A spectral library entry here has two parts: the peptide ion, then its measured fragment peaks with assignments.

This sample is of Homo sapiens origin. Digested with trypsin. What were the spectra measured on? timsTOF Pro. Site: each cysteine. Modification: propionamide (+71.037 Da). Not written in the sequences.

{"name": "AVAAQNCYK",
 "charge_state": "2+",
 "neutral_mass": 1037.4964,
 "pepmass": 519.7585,
 "peaks": [[242.152,2,"b3"],[295.107,4],[310.180,4,"y2"],[322.187,3],[340.127,3],[347.134,4],[354.671,4],[356.129,3],[378.194,4],[389.180,3],[395.201,3],[395.237,3],[399.145,2],[400.129,3],[412.197,3],[416.264,6],[417.158,8,"QNC internal"],[425.221,3],[427.217,3],[435.707,5],[455.159,3],[459.165,3],[464.218,12],[484.223,19,"y3"],[485.246,2],[486.216,3],[488.194,5,"AQNC internal"],[501.213,3],[503.238,2],[510.756,3,"p-H2O^2+"],[511.262,3,"p-H2O^2+ isotope"],[512.164,3],[531.294,16],[536.215,3],[559.234,9],[564.213,3],[572.249,4],[579.268,2],[581.237,8,"y4-NH3"],[598.268,37,"y4"],[600.266,3],[606.231,4],[618.307,3],[619.314,3],[668.351,6],[669.285,4],[677.270,2],[688.273,2],[708.318,6],[709.297,28,"y5-NH3"],[726.326,34,"y5"],[728.324,6],[737.293,3],[755.378,6],[756.367,3],[758.433,3],[762.328,5],[780.331,6,"y6-NH3"],[782.366,7],[797.362,45,"y6"],[851.374,11,"y7-NH3"],[868.398,100,"y7"],[879.373,3],[927.427,6]]}
Estimated confidence: 0.99